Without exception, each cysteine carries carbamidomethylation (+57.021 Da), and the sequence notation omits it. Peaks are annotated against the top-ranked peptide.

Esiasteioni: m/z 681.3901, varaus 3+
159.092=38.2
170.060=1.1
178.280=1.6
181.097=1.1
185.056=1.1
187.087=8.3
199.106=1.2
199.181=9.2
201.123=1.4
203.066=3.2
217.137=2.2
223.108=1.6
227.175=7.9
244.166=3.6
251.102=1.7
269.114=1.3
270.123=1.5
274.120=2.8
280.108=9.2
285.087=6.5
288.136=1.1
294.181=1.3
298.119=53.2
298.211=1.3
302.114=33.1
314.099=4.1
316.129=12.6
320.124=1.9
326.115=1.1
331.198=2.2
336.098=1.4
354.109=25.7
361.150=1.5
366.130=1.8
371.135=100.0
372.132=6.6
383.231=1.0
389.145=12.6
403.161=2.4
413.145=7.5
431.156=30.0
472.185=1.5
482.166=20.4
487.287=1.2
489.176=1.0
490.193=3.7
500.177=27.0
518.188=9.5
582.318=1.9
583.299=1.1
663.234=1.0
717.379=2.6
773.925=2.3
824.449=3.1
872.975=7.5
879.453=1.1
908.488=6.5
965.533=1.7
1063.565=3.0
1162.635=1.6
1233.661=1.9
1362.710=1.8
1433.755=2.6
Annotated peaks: y2 at 244.166, y3 at 331.198, y5 at 487.287, y8 at 879.453, y10 at 1063.565, y11 at 1162.635, y12 at 1233.661, y13 at 1362.710, y14 at 1433.755, y14^2 at 717.379, y15^2 at 773.925, y16^2 at 824.449, y17^2 at 872.975, y17^3 at 582.318, y18^2 at 908.488, b2 at 227.175, b3 at 298.211, a2 at 199.181
Shortlist: {"ILAPTLAEAVALLQEGVSPK + a sodium ion in place of a proton (+21.982 Da) (site open)": "40%"}
Neutral mass: 2041.148 Da

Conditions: Metaproteomic survey of the coral holobiont in nine reef-building coral species sampled as apparently healthy colonies or colonies with Stony Coral Tissue Loss Disease (SCTLD), to find molecular traits of disease progression shared across species. The runs here cover six species. Sample conditions: organism: Meandrina meandrites; material: coral nubbin (tissue with skeleton). Digestion enzyme: trypsin. Spectrometer: Orbitrap Fusion Lumos.